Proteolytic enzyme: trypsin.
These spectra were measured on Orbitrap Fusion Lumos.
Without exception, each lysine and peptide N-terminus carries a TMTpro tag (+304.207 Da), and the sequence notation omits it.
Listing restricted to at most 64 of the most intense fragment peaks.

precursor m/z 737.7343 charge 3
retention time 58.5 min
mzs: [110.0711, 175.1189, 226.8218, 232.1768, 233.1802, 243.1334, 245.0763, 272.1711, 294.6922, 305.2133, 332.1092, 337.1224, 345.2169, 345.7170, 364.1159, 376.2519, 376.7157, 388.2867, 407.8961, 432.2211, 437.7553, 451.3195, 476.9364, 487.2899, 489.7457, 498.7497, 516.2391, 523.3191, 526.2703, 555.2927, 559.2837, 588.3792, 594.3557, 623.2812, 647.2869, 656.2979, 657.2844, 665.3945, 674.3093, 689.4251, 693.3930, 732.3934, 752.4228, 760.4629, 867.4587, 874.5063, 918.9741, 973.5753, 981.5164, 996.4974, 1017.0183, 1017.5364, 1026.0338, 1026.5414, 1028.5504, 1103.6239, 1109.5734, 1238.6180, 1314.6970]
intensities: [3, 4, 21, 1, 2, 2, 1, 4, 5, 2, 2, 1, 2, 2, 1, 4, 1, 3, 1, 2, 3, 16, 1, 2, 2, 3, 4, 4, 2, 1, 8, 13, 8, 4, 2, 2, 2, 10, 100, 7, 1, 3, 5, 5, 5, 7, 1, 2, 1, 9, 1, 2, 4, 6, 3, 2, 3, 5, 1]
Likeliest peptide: AFAASN[Deamidated]ELEVNATHK
Posterior probability: 0.99
Monoisotopic mass: 2210.1828 Da | Matched intensity: 37% | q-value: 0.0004 | Order not fixed by the main ion series: none
Ions assigned: immonium H = 110.0711, y2²⁺ = 294.6922, intact tag = 305.2133, internal SN[Deamidated]E = 332.1092, y3²⁺ = 345.2169, b1 = 376.2519, y5²⁺ = 437.7553, y1 = 451.3195, y6²⁺ = 487.2899, b2 = 523.3191, y2 = 588.3792, b3 = 594.3557, b4 = 665.3945, y3 = 689.4251, b5 = 752.4228, y4 = 760.4629, b6 = 867.4587, y5 = 874.5063, y6 = 973.5753, b7 = 996.4974, b8 = 1109.5734, b9 = 1238.6180